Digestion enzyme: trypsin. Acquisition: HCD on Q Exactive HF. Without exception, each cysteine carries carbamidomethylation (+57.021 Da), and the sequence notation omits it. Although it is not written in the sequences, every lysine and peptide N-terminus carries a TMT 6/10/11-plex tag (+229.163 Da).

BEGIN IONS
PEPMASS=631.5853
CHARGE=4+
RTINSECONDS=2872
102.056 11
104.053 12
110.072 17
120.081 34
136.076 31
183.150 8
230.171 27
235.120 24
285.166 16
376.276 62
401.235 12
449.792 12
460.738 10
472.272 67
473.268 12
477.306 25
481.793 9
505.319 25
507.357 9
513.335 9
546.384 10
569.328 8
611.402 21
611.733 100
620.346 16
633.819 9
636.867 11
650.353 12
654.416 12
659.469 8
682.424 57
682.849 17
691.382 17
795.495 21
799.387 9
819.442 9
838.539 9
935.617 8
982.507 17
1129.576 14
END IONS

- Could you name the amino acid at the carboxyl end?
  That is lysine (K).

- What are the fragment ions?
  y1 +K 376.276 | y2 +E 505.319 | y3 +D 620.346 | y4 +A 691.382 | y5 +Q 819.442 | y6 +Y 982.507 | y7 +F 1129.576 | y8++ +H 633.819 | b2 +NG 401.235 | b3 +A 472.272 | b4 +P 569.328 | b6 +II 795.495 | internal PH 235.120 | imm. E 102.056 | imm. M 104.053 | imm. H 110.072 | imm. F 120.081 | imm. Y 136.076 | whole tag 230.171

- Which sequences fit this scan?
  NGAPIIMSFPHFYQADEK
P(correct): 99%
Other candidates: none close

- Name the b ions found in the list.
  b2, b3, b4 and b6.